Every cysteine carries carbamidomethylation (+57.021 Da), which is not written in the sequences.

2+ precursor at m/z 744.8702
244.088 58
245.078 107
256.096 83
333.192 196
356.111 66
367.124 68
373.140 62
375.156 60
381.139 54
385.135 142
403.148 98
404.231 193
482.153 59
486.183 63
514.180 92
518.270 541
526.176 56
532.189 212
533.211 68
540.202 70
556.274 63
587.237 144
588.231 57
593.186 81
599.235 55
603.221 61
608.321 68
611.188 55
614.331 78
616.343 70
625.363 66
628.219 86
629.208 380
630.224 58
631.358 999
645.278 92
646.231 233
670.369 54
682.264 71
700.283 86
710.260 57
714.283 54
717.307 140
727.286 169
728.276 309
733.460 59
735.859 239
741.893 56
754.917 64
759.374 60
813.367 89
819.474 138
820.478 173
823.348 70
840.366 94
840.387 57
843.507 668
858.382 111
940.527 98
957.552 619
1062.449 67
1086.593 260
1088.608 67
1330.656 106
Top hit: GTDEENVILNAWK
Certainty: 0.99
Modified residues: none
Elemental formula: C65H101N17O23
Precursor mass error: +0.2 ppm
Neutral mass: 1487.726 Da
Cleavage: one end was not made by the enzyme
Order not shown by the fragments: G1-T2, V7-I8, W12-K13
Fragment matches: 245.078 (int. DE); 256.096 (b3-H2O); 333.192 (y2); 385.135 (b4-H2O); 403.148 (b4); 404.231 (y3); 514.180 (b5-H2O); 518.270 (y4); 532.189 (b5); 608.321 (y10^2); 614.331 (y5-NH3); 628.219 (b6-H2O); 629.208 (b6-NH3); 631.358 (y5); 646.231 (b6); 727.286 (b7-H2O); 728.276 (b7-NH3); 735.859 (precursor-H2O^2); 840.366 (b8-H2O); 843.507 (y7); 858.382 (b8); 940.527 (y8-NH3); 957.552 (y8); 1086.593 (y9); 1330.656 (y11)

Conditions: The sample was taken from Adineta vaga. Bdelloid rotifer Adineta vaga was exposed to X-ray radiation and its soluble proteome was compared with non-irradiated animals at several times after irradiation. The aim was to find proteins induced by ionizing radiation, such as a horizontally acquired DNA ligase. The protein sample was treated with trypsin for digestion. Run on timsTOF Pro.